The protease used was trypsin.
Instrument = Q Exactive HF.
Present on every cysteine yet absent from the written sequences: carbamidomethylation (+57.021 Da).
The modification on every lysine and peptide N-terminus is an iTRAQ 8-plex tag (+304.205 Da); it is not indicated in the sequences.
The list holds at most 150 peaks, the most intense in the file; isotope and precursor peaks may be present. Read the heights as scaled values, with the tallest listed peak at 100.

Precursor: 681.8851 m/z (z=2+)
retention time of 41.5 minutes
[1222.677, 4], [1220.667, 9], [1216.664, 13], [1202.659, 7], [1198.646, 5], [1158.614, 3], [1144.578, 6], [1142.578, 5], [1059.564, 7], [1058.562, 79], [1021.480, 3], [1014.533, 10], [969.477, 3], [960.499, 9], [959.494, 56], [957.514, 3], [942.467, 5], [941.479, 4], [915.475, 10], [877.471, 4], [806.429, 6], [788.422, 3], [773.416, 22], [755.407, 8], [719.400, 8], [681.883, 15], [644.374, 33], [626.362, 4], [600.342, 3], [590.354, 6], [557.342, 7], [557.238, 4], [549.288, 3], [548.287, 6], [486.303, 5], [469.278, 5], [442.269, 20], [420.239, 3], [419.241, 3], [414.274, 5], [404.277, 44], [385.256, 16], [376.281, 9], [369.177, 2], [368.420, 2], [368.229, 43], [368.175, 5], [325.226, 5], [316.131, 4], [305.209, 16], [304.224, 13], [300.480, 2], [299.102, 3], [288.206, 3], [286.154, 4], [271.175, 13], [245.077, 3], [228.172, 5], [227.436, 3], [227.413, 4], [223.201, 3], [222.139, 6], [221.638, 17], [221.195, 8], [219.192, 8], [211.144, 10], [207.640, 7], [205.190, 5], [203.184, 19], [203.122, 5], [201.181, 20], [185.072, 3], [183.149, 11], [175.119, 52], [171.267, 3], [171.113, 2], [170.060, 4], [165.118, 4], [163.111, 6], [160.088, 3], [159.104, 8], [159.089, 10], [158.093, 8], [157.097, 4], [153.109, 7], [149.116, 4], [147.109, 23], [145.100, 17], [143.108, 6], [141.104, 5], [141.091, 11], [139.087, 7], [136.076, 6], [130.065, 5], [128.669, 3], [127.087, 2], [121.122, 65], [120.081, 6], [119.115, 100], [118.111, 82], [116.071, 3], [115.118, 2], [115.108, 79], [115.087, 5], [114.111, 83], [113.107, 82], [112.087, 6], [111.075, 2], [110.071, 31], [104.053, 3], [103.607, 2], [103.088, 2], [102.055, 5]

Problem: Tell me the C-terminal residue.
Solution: R, arginine.

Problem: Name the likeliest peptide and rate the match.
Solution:
- VWESATPLR [99%]

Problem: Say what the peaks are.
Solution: reporter ion = 119.115; reporter ion = 114.111; reporter ion = 118.111; reporter ion = 113.107; reporter ion = 115.108; reporter ion = 121.122; y8 = 959.494; y1 = 175.119; b1 = 404.277; y3-17 = 368.229; y6 = 644.374; y7 = 773.416; y3 = 385.256; parent(2+) = 681.883; y2-17 = 271.175; imm(W) = 159.089; a1 = 376.281; y8 iso1 = 960.499; y1-17 = 158.093; b3 = 719.400; y7-18 = 755.407; y5 = 557.342; imm(R-17) = 112.087; b4 = 806.429; b2 = 590.354; imm(E) = 102.055; y4-17 = 469.278; y8-17 = 942.467; y4 = 486.303; y8-18 = 941.479; y6-18 = 626.362; b5 = 877.471; b4-18 = 788.422; y2 = 288.206; reporter ion = 115.118